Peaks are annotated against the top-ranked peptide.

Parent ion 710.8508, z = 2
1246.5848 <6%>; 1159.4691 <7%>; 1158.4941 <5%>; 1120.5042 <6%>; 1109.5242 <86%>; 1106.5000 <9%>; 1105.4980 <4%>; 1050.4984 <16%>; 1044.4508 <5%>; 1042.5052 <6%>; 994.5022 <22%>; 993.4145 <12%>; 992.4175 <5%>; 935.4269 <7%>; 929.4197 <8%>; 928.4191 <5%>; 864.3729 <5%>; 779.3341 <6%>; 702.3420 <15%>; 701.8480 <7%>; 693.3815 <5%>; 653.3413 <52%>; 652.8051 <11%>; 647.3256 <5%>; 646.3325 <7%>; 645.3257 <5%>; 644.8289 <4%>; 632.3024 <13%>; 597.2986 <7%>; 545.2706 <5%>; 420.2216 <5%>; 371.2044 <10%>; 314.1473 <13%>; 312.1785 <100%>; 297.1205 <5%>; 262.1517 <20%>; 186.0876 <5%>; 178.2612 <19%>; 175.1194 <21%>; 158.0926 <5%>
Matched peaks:
175.1194  y1
312.1785  y2
1050.4984  y9
653.3413  y11^2
371.2044  b3
597.2986  b5
994.5022  b9
1109.5242  b10
1246.5848  b11
158.0926  y1-17
935.4269  y8-18
644.8289  y11-17^2
701.8480  prec-18^2
702.3420  prec-17^2
645.3257  y11-17^2+i
Peptide: DVRPESPVNDHR
Confidence: 99%
Also possible: none found
Elemental formula: C58H93N21O21; Calculated monoisotopic mass: 1419.6855 Da; Matched intensity: 65%; Backbone bonds with an ion: 6 of 11; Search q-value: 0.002; Source protein: Hypothetical conserved protein (RHE_CH03907, Q2K3D3); Location: 455-466; Species: Rhizobium etli; Measured neutral mass: 1419.687 Da
Apparently also in the isolation window: NAQIEGNM[Oxidation]PEGSR (2+), giving b2 186.0876, y2 262.1517, b3 314.1473, y5 545.2706, y9 992.4175, y10 1105.4980

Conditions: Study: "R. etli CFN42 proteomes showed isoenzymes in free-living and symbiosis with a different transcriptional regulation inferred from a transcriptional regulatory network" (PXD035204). Origin (species): Rhizobium etli CFN 42. Recorded for this sample: strain: CFN42; material: free-living cells; setting: free-living culture; time: 6 h growth; medium: minimal medium with ammonium chloride and succinate. Digestion enzyme: trypsin. The spectra come from LTQ, and fragmentation was by HCD.